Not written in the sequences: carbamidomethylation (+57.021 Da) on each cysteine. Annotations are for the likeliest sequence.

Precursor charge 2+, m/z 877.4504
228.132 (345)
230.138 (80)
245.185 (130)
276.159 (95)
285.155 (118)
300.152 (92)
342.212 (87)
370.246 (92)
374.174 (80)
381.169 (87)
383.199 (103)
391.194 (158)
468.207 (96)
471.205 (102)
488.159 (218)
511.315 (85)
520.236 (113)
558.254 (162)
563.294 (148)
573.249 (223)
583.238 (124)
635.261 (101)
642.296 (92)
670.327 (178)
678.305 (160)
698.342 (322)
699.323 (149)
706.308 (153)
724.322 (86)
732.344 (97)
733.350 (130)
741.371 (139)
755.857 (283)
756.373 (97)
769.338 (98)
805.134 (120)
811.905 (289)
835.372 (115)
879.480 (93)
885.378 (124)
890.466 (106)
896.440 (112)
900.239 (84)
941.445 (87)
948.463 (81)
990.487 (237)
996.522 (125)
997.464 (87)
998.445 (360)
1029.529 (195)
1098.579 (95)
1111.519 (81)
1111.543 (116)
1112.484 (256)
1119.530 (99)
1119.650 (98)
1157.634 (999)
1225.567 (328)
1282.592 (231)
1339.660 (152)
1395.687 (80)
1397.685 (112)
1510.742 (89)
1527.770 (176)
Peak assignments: 245.185 y(2) +IL; 1119.650 y(10); 228.132 b(2) +NI; 391.194 b(3) +Y; 520.236 b(4) +E; 635.261 b(5) +D; 706.308 b(6) +A; 997.464 b(8) +KY; 1112.484 b(9) +D; 1225.567 b(10) +I; 1395.687 b(12) +IG; 698.342 b(12)++; 811.905 b(14)++ +NI; 374.174 b(3)-NH3; 678.305 a(6); 285.155 internal IGN
Leading candidate: NIYEDAKYDIIGNIL, probability 98%
Mods: none
Calculated monoisotopic mass: 1752.8934 Da
Precursor mass error: -4.1 ppm
Explained intensity: 28%
Bonds covered: 11 of 14
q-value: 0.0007
Protein: Neutrophilic granule protein (Ngp, O08692)
Protein positions: 150-164
Species: Mus musculus
Observed mass: 1752.886 Da
Residues the ladder does not order: N1-I2, K7-Y8, I11-G12

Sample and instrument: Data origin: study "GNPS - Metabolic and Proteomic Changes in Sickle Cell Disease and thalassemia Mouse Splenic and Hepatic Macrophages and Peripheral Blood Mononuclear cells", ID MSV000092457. The origin of the sample is Mus musculus. Conditions of this sample: material: spleen macrophages; health: beta-thalassemia; genotype: Hbbth3/+ (heterozygous beta1/beta2 globin deletion). Protease for the digest: trypsin. Recorded on timsTOF Pro 2.